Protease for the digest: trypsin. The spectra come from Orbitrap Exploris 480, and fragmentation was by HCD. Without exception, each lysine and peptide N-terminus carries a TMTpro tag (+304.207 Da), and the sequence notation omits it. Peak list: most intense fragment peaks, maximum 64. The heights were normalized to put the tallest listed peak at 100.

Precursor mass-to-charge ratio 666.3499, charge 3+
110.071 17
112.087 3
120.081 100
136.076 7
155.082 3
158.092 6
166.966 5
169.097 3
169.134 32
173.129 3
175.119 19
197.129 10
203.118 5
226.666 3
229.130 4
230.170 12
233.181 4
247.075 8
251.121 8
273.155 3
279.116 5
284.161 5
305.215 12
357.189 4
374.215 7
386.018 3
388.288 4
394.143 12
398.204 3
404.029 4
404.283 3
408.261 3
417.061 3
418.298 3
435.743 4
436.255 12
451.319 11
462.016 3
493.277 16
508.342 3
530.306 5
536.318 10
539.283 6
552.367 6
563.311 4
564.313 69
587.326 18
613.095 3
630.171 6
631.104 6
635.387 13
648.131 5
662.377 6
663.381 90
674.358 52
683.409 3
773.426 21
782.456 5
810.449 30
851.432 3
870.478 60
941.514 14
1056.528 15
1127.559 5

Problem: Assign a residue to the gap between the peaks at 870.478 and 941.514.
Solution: Peak-to-peak difference 71.036; matches alanine (A), residue mass 71.037.

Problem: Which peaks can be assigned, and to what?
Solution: 112.087 is imm R-NH3, 120.081 is imm F, 158.092 is y_1-NH3, 169.097 is int(AP), 169.134 is int(PV-CO), 175.119 is y_1, 197.129 is int(PV), 229.130 is y_2-NH3, 247.075 is int(MD), 251.121 is int(FM-CO), 279.116 is int(FM), 284.161 is int(PVS), 305.215 is intact tag, 357.189 is y_4-NH3, 374.215 is y_4, 394.143 is int(FMD), 398.204 is int(PVSGG), 408.261 is a_1, 435.743 is y_10 2+, 436.255 is b_1, 493.277 is b_2, 530.306 is y_6, 536.318 is a_3, 564.313 is b_3, 587.326 is y_7, 635.387 is a_4, 663.381 is b_4, 674.358 is y_8, 773.426 is y_9, 782.456 is a_5, 810.449 is b_5, 870.478 is y_10, 941.514 is y_11, 1127.559 is b_8

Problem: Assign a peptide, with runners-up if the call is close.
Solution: MGAVFMDAPVSGGVGAAR
Estimated probability: 99%
Other candidates: nothing close

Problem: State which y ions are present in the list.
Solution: y1, y4, y6, y7, y8, y9, y10 and y11.

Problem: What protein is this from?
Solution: 3-hydroxyisobutyrate dehydrogenase, mitochondrial (HIBADH, P31937), residues 150 to 167.

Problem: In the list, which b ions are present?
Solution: b1, b2, b3, b4, b5 and b8.

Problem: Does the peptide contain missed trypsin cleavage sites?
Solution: Zero missed sites.